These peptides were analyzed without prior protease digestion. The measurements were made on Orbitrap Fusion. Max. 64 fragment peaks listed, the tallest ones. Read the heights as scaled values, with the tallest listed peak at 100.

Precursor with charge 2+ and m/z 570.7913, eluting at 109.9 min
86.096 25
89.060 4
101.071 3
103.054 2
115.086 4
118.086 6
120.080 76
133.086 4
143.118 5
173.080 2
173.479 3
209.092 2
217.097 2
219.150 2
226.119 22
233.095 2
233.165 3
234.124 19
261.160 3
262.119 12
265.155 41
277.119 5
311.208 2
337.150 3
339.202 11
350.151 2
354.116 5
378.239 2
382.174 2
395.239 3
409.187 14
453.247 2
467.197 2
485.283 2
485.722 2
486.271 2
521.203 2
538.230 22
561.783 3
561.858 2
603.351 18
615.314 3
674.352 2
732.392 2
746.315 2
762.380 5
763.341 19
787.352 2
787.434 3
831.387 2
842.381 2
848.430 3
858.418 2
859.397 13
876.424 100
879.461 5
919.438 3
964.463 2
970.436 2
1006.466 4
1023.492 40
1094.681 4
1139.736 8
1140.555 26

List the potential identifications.
NFFEPQIFV, 99%

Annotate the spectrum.
876.424: b7 | 120.080: F immonium | 265.155: y2 | 1023.492: b8 | 86.096: L/I immonium | 226.119: int PQ | 538.230: b4 | 763.341: b6 | 234.124: a2 | 603.351: y5 | 409.187: b3 | 859.397: b7-NH3 | 262.119: b2 | 339.202: int PQI | 118.086: y1 | 277.119: int FE | 879.461: y7 | 1006.466: b8-NH3 | 848.430: a7 | 561.783: prec-H2O^2 | 233.165: int IF-CO | 101.071: Q immonium | 261.160: int IF | 378.239: y3 | 521.203: b4-NH3 | 486.271: int PQIF | 746.315: b6-NH3 | 732.392: y6 | 858.418: b7-H2O

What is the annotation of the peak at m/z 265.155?
Assignment for m/z 265.155: y2, i.e. the last 2 residues (FV), charge 1+.

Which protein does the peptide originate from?
Protein mono-ADP-ribosyltransferase TIPARP (TIPARP, Q7Z3E1), residues 625 to 633.